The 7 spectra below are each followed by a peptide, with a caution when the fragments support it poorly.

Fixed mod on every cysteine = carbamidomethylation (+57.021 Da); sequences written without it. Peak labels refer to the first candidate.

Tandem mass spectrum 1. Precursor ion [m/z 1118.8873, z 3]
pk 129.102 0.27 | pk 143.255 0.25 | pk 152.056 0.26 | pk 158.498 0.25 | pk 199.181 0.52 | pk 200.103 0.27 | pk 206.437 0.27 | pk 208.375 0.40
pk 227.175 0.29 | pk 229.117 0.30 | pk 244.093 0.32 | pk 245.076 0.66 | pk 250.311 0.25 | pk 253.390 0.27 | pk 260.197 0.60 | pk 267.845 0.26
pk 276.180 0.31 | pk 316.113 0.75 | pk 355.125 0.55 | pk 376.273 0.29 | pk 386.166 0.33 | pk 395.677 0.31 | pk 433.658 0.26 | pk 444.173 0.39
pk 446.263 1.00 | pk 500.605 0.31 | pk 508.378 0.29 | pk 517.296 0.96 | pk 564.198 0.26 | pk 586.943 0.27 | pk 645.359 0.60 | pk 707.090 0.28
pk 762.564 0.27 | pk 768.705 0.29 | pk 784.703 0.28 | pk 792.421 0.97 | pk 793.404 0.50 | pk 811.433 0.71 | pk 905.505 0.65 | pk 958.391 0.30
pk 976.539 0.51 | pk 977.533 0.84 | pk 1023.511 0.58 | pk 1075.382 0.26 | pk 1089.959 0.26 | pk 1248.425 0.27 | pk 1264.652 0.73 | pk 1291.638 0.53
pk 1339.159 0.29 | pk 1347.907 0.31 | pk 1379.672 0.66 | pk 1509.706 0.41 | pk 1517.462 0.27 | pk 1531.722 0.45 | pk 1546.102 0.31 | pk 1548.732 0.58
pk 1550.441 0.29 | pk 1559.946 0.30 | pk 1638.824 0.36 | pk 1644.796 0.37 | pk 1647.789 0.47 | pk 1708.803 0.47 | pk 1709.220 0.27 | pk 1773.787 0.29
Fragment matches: y2 +LK 260.197 | y4 +GE 446.263 | y5 +A 517.296 | y6 +Q 645.359 | y7 +F 792.421 | y8 +L 905.505 | y9 +A 976.539 | y12 +DAQ[Deamidated] 1291.638 | y14 +EQ 1548.732 | y15 +V 1647.789 | b2 +LL 227.175 | b7 811.433 | b9 +PD 1023.511 | b12 +AGI 1264.652 | b13 +D 1379.672 | y1-H2O 129.102 | y14-NH3 1531.722 | a2 199.181 | internal DAG 244.093 | internal DEA 316.113 | internal QAGE 386.166 | internal DEAQ 444.173
Candidates, best first:
1) LLQANRDPDAGIDEAQVEQDAQ[Deamidated]ALFQAGELK [70%]
2) LLQANRDPDAGIDEAQVEQ[Deamidated]DAQALFQAGELK [10%]
3) LLQANRDPDAGIDEAQ[Deamidated]VEQDAQALFQAGELK [10%]

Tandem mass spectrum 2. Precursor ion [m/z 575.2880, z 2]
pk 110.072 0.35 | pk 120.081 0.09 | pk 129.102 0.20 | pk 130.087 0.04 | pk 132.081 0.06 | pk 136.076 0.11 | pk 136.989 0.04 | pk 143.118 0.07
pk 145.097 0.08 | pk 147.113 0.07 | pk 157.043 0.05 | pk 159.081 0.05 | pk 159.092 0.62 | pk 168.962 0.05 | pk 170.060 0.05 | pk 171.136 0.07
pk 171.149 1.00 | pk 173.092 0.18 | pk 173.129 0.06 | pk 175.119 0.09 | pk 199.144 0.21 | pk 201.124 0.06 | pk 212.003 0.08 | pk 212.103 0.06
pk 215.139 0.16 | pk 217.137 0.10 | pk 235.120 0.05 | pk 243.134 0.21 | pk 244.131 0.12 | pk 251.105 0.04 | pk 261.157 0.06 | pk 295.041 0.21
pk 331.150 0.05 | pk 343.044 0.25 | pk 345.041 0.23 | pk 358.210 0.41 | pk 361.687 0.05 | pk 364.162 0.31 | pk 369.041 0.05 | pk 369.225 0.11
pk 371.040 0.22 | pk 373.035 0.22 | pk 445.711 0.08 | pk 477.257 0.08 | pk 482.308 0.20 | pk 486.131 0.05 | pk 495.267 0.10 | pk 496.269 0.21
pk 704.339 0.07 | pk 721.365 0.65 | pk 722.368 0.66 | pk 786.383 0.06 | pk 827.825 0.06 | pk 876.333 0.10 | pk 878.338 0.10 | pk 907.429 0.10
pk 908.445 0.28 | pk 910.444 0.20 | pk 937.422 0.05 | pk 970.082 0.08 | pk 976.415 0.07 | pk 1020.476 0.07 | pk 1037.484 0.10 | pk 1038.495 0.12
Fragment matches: y1 +K 147.113 | y2 +N 261.157 | y3 +P 358.210 | y4 +H 495.267 | y6 +PE 721.365 | b2 +IE 243.134 | y1-H2O 129.102 | y1-NH3 130.087 | y2-NH3 244.131 | y4-H2O 477.257 | y6-NH3 704.339 | y7-NH3^2 445.711 | a2 215.139 | internal PEH 364.162 | immonium H 110.072 | immonium W 159.092
Candidates, best first:
1) IEWPEHPNK [99%]

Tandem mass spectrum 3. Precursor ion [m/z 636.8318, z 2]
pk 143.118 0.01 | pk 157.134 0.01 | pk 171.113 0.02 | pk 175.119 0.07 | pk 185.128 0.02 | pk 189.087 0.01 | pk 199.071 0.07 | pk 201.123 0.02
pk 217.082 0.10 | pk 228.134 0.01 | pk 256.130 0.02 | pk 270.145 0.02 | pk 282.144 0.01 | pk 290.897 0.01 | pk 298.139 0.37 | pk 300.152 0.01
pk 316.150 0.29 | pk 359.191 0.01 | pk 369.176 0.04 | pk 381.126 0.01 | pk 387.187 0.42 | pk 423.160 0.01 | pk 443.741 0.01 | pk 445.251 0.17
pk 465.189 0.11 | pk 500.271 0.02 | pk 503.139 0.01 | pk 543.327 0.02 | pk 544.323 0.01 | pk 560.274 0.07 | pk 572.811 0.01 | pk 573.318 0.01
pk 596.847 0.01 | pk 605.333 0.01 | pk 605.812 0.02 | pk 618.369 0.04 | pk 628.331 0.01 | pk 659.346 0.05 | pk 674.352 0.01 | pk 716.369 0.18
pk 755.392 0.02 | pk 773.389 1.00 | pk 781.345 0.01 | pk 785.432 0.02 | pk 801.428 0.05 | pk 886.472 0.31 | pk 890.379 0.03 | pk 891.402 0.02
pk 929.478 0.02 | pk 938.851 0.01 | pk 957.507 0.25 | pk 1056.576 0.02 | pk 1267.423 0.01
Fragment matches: y1 +R 175.119 | y4 +GNV 445.251 | y5 +D 560.274 | y6 +V 659.346 | y7 +G 716.369 | y8 +G 773.389 | y9 +I 886.472 | y9^2 443.741 | y10 +A 957.507 | y11 +V 1056.576 | b2 +DT 217.082 | b3 +V 316.150 | b4 +A 387.187 | b5 +I 500.271 | b2-H2O 199.071 | b3-H2O 298.139 | b4-H2O 369.176 | a2 189.087 | a4 359.191 | internal VA-CO 143.118 | internal AI-CO 157.134 | internal VA 171.113 | internal AI 185.128 | internal TV 201.123 | internal IGG 228.134
Candidates, best first:
1) DTVAIGGVDGNVR [99%]

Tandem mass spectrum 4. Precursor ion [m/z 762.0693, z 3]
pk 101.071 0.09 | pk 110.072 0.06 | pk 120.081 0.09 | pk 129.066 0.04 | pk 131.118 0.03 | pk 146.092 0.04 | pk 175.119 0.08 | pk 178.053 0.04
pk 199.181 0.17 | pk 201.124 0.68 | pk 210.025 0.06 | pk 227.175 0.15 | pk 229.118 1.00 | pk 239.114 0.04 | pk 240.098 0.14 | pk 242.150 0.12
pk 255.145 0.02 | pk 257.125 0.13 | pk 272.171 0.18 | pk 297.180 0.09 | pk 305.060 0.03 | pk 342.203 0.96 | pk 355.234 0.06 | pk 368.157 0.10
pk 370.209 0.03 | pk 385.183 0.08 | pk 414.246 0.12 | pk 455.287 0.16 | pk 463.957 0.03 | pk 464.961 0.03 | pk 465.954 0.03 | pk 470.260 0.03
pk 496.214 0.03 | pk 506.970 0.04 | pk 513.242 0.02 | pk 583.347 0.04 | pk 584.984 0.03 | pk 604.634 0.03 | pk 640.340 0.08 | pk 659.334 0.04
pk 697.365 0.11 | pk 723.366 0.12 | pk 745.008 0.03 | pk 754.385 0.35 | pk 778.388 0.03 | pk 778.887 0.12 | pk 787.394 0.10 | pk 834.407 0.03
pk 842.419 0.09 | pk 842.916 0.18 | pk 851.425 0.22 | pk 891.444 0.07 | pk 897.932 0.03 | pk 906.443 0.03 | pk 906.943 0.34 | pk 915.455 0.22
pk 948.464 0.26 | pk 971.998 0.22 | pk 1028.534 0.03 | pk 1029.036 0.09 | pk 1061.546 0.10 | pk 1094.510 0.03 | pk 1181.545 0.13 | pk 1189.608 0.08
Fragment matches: no assignments
Candidates, best first: unknown

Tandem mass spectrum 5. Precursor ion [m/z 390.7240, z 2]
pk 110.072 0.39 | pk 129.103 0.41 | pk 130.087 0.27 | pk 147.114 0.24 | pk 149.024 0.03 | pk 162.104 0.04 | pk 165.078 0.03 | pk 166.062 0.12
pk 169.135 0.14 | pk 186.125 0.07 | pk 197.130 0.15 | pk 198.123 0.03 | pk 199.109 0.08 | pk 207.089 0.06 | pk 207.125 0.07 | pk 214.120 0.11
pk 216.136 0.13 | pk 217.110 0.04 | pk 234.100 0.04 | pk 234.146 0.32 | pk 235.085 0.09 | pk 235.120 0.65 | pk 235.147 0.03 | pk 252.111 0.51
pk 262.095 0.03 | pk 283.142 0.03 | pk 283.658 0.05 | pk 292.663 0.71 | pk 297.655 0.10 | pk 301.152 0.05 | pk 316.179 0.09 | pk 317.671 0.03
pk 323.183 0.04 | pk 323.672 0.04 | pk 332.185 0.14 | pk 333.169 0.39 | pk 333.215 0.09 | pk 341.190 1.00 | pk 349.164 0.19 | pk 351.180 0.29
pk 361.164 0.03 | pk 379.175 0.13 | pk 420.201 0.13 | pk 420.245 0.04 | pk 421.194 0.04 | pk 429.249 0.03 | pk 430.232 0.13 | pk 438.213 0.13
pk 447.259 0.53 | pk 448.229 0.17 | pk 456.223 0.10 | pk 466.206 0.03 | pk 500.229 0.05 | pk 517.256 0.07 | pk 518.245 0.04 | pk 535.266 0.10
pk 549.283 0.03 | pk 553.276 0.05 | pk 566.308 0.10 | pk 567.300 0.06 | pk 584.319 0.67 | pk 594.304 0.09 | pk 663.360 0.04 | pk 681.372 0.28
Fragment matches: y1 +K 147.114 | y2 +S 234.146 | y3 +V 333.215 | y4 +N 447.259 | y5 +H 584.319 | y5^2 292.663 | y6 +P 681.372 | y6^2 341.190 | b2 +VP 197.130 | b4 +HN 448.229 | b6^2 +VS 317.671 | y1-H2O 129.103 | y1-NH3 130.087 | y2-H2O 216.136 | y4-H2O 429.249 | y4-NH3 430.232 | y5-H2O 566.308 | y5-H2O^2 283.658 | y6-H2O 663.360 | y6-H2O^2 332.185 | b3-H2O 316.179 | a2 169.135 | internal NV-CO 186.125 | internal PH-CO 207.125 | internal NV 214.120 | internal PH 235.120 | internal HN 252.111 | internal NVS-H2O 283.142 | internal NVS 301.152 | internal PHN 349.164 | internal HNV 351.180 | internal HNVS 438.213 | internal PHNVS 535.266 | immonium H 110.072
Candidates, best first:
1) VPHNVSK [99%]

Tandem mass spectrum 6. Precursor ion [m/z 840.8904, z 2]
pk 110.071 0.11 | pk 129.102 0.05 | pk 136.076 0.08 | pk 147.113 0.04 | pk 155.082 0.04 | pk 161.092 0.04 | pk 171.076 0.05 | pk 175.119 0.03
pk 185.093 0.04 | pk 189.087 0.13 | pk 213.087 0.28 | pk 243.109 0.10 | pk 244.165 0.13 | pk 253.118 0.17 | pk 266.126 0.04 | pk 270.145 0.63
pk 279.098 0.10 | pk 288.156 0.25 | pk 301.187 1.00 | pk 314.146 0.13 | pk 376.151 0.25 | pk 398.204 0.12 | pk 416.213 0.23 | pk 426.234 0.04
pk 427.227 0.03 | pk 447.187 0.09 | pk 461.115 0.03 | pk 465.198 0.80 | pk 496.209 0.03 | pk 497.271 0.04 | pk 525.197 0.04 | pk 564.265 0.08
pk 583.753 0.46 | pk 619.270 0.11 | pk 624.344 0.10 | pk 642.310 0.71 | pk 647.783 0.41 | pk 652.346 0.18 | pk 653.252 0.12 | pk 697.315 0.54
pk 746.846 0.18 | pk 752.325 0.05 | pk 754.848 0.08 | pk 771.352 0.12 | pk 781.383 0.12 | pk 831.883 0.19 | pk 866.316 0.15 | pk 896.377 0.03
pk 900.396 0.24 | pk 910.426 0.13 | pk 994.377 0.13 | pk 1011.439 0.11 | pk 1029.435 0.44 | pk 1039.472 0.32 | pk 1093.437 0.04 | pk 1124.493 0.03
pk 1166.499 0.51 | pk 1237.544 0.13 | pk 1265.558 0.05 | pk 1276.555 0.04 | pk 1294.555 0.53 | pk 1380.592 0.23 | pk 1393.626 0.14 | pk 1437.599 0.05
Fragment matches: y1 +K 147.113 | y2 +P 244.165 | y3 +G 301.187 | y4 +D 416.213 | y6 +PE 642.310 | y7 +E 771.352 | y8 +E 900.396 | y9 +E 1029.435 | y10 +H 1166.499 | y10^2 583.753 | y11 +A 1237.544 | y11^2 619.270 | y12 +G 1294.555 | y12^2 647.783 | y13 +V 1393.626 | y13^2 697.315 | y14^2 +V 746.846 | b2 +ST 189.087 | b3 +V 288.156 | b7 652.346 | b8 +E 781.383 | b9 +E 910.426 | b10 +E 1039.472 | b12 +PE 1265.558 | b13 +D 1380.592 | y1-H2O 129.102 | y4-H2O 398.204 | y12-H2O 1276.555 | b2-H2O 171.076 | b3-H2O 270.145 | b5-H2O 426.234 | b6-H2O 497.271 | a2 161.092 | a7 624.344 | parent-H2O^2 831.883 | internal GP 155.082 | internal GAH 266.126 | internal HEEE 525.197 | immonium H 110.071
Candidates, best first:
1) STVVGAHEEEPEDGPK [99%]

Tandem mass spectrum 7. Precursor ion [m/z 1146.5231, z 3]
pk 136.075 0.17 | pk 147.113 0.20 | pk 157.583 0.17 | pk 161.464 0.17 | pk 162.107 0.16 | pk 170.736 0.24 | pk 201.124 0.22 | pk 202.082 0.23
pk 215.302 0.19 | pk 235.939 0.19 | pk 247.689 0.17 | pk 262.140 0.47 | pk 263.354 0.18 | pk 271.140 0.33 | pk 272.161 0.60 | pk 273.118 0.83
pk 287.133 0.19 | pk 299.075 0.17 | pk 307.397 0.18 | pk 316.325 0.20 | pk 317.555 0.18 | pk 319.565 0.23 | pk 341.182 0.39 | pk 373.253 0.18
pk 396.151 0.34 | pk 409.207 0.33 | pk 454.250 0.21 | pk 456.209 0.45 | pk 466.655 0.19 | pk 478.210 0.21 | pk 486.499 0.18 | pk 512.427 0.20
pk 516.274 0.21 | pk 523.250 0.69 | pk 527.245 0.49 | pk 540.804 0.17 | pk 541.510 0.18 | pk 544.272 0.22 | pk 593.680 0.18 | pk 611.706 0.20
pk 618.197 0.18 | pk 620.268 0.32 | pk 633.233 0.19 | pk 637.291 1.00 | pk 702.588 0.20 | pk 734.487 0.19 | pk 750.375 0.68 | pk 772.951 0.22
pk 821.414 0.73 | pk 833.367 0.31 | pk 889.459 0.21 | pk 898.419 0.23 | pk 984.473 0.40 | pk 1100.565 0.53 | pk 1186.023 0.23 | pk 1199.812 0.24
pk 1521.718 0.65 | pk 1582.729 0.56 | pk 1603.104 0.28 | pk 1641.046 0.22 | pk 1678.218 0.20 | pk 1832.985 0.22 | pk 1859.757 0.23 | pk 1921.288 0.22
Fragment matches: y1 +K 147.113 | y2 +D 262.140 | y3 +F 409.207 | y4 +N 523.250 | y5 +N 637.291 | y6 +L 750.375 | y7 +A 821.414 | y8 +Y 984.473 | y16 1582.729 | b3 +TGI 272.161 | b6 +SNA 544.272 | y5-NH3 620.268 | b4-H2O 341.182 | b5-NH3 456.209 | b6-NH3 527.245 | b10-H2O 898.419 | a6 516.274 | internal IS 201.124 | internal SN 202.082 | internal SNA 273.118 | internal ASQ 287.133 | immonium Y 136.075
Candidates, best first:
1) TGISNAAQ[Deamidated]ATASDDASQHQGGGGGELAYALNNFDK [50%]
2) TGISNAAQATASDDASQ[Deamidated]HQGGGGGELAYALNNFDK [10%]
3) TGISN[Deamidated]AAQATASDDASQHQGGGGGELAYALNNFDK [10%]
4) TGISNAAQATASDDASQHQ[Deamidated]GGGGGELAYALNNFDK [10%]

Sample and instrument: Sample source (organism): Homo sapiens. Frag. method: HCD.